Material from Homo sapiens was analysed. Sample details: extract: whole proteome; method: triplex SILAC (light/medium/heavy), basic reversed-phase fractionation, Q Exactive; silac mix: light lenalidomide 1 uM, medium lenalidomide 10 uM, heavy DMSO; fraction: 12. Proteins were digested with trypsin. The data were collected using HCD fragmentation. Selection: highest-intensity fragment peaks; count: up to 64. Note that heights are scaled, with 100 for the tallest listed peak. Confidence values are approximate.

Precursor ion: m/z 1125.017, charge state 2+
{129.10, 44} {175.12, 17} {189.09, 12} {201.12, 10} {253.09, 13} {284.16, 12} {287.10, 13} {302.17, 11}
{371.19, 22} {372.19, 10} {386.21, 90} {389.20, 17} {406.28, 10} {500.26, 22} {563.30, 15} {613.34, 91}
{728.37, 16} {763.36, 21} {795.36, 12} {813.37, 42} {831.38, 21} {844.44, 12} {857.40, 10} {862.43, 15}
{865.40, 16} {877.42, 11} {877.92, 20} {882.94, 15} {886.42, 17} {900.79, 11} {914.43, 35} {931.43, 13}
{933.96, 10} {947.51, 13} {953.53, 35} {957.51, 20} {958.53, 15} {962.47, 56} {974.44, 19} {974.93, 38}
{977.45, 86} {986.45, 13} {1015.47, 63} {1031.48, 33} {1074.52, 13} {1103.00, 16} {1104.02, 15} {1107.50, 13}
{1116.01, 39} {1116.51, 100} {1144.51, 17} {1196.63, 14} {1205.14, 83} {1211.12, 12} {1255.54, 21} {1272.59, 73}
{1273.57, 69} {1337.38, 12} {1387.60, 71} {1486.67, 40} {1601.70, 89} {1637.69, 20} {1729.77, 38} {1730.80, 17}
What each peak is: 1116.51 (parent-NH3++) | 613.34 (y5) | 386.21 (y3) | 1601.70 (y14) | 977.45 (b9) | 1272.59 (y11) | 1387.60 (y12) | 1015.47 (y9) | 1486.67 (y13) | 1116.01 (parent-H2O++) | 1729.77 (y15) | 914.43 (y8) | 371.19 (b4-H2O) | 500.26 (y4) | 1255.54 (y11-NH3) | 763.36 (b7) | 974.44 (y17++) | 175.12 (y1) | 389.20 (b4) | 1144.51 (y10) | 728.37 (y6) | 865.40 (y15++) | 862.43 (b8) | 189.09 (b2) | 284.16 (b3-H2O) | 302.17 (b3) | 857.40 (y7) | 201.12 (internal SL)
Hits:
1. TSLSMKDVDQETGEDLNPNR | very strong
PTMs: none
Formula: C90H149N27O38S
Calculated monoisotopic mass: 2248.0278 Da
Share of listed intensity explained: 57%
Taxon: Homo sapiens
Stretches of unproven order: T1-S2, P18-N19